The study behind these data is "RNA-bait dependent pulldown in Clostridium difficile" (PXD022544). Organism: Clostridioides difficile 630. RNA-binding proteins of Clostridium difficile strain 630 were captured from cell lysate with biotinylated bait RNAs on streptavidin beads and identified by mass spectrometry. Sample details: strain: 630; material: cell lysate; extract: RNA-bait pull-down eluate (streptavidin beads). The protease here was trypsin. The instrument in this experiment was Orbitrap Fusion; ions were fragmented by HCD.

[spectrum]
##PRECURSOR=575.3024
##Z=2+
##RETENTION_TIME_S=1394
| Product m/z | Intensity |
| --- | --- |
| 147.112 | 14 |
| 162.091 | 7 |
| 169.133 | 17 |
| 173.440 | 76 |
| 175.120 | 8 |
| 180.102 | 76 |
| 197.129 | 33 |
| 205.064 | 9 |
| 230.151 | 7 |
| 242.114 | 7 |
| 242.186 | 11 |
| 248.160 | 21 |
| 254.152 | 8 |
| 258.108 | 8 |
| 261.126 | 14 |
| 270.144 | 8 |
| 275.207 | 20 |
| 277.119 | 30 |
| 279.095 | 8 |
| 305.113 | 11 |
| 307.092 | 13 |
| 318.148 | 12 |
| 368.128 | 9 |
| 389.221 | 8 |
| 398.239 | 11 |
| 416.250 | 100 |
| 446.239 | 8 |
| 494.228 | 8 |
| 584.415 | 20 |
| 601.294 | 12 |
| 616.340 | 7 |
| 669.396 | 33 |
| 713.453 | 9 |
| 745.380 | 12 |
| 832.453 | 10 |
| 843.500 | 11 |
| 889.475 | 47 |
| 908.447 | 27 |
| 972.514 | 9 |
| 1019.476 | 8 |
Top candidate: IM[Oxidation]GYGPVPATK (99%)
Elemental formula: C52H84N12O15S
Intensity explained: 45%
Bond coverage: 6 of 10
Source protein: Acetyl-CoA acetyltransferase (thlA, Q18AR0)
Protein positions: 287-297
Protein's organism: Clostridioides difficile
Neutral mass: 1148.590 Da
Matched peaks: y1 147.112 | b2-CH4SO 197.129 | y2-H2O 230.151 | y2 248.160 | b3-CH4SO 254.152 | b2 261.126 | int. PAT 270.144 | b3 318.148 | int. M[Oxidation]GY 368.128 | y4-H2O 398.239 | y4 416.250 | y7 669.396 | y8 832.453 | y9 889.475 | y10-CH4SO 972.514 | y10-NH3 1019.476